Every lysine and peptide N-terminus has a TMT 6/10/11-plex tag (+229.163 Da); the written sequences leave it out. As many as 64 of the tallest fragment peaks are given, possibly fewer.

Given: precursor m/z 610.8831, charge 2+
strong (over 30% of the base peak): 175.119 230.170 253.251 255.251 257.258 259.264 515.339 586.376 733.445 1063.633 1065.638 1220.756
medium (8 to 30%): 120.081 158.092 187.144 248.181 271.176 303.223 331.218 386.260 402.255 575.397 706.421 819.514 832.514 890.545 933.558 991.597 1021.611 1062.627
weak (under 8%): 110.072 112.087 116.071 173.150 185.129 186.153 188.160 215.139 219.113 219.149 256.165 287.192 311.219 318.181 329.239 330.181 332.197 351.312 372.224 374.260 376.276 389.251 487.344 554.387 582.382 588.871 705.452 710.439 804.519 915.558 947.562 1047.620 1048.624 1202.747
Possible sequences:
1) TALAFVTLR: 99%
Modified residues: only the fixed ones
Formula: C54[13C]4H98N13[15N]O14
Share of listed intensity explained: 50%
Bond coverage: 8 of 8
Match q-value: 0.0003
Stretches of unproven order: none
Peak identities: [(112.087, "R-NH3 immonium"), (120.081, "F immonium"), (158.092, "y1-NH3"), (175.119, "y1"), (230.170, "whole tag"), (256.165, "int ALA"), (271.176, "y2-NH3"), (303.223, "a1"), (318.181, "int AFV"), (331.218, "b1"), (332.197, "int LAF"), (372.224, "y3-NH3"), (374.260, "a2"), (389.251, "y3"), (402.255, "b2"), (487.344, "a3"), (515.339, "b3"), (586.376, "b4"), (705.452, "a5"), (706.421, "y6"), (733.445, "b5"), (804.519, "a6"), (819.514, "y7"), (832.514, "b6"), (890.545, "y8"), (915.558, "b7-H2O"), (933.558, "b7"), (1220.756, "parent")]

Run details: The specimen is from Lathyrus oleraceus subsp. oleraceus. Sample details: material: seed protein isolate. Protein digestion was performed with trypsin. Note that the instrument was Q Exactive.